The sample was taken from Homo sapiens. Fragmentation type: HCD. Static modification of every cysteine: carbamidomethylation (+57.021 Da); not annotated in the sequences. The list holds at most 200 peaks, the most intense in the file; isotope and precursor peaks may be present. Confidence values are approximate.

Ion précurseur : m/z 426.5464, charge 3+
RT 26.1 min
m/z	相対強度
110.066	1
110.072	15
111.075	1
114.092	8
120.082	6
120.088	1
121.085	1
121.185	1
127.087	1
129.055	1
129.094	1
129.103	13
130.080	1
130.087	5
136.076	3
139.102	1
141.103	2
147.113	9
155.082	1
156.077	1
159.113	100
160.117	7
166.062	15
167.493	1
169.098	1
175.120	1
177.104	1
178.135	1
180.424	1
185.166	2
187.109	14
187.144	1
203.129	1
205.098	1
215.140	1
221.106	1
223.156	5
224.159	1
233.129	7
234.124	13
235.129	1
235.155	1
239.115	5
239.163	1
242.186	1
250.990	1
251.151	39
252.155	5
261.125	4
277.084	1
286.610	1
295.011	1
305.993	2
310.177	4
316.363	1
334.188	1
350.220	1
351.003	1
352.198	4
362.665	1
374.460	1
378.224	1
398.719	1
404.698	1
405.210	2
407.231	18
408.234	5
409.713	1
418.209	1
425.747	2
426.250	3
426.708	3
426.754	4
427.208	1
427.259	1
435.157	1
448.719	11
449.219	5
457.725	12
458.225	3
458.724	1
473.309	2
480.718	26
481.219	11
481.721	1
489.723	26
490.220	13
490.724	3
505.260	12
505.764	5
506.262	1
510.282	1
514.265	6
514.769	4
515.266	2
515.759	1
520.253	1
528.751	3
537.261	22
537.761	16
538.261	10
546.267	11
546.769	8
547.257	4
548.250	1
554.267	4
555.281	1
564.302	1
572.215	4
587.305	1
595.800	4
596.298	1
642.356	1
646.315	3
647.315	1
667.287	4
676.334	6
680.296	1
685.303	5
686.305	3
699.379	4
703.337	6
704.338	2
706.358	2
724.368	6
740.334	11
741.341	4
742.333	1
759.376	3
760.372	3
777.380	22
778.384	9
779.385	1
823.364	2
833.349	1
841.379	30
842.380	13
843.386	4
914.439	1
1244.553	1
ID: SVIHTGEM[+15.9949]PYK
Reliability: 99%
Calculated mass: 1276.6122 Da
Neutral mass: 1276.617 Da
Peak annotations: 110.072 -> Imm-H; 111.075 -> Imm-H iso1; 129.103 -> y1-H2O; 130.087 -> y1-NH3; 136.076 -> Imm-Y; 147.113 -> y1; 159.113 -> a2; 160.117 -> a2 iso1; 169.098 -> b2-H2O; 187.109 -> b2; 221.106 -> internal-HT-H2O; 223.156 -> internal-IH-CO; 224.159 -> internal-IH-CO iso1; 233.129 -> internal-PY-CO; 239.115 -> internal-HT; 251.151 -> internal-IH; 252.155 -> internal-IH iso1; 261.125 -> internal-PY; 310.177 -> y2; 334.188 -> internal-IHT-H2O; 350.220 -> internal-VIH; 352.198 -> internal-IHT; 407.231 -> y3; 408.234 -> y3 iso1; 435.157 -> internal-TGEM[+15.9949]; 457.725 -> y8-CH4SO²⁺; 458.225 -> y8-CH4SO²⁺ iso1; 458.724 -> y8-CH4SO²⁺ iso2; 480.718 -> y8-H2O²⁺; 481.219 -> y8-H2O²⁺ iso1; 481.721 -> y8-H2O²⁺ iso2; 489.723 -> y8²⁺; 514.265 -> y9-CH4SO²⁺; 514.769 -> y9-CH4SO²⁺ iso1; 515.266 -> y9-CH4SO²⁺ iso2; 537.261 -> y9-H2O²⁺; 537.761 -> y9-H2O²⁺ iso1; 538.261 -> y9-H2O²⁺ iso2; 546.267 -> y9²⁺; 546.769 -> y9²⁺ iso1; 554.267 -> y4; 595.800 -> y10²⁺; 596.298 -> y10²⁺ iso1; 676.334 -> y6-CH4SO; 706.358 -> b7-H2O; 724.368 -> b7; 740.334 -> y6; 741.341 -> y6 iso1; 777.380 -> y7-CH4SO; 778.384 -> y7-CH4SO iso1; 779.385 -> y7-CH4SO iso2; 823.364 -> y7-H2O; 841.379 -> y7; 842.380 -> y7 iso1; 843.386 -> y7 iso2; 914.439 -> y8-CH4SO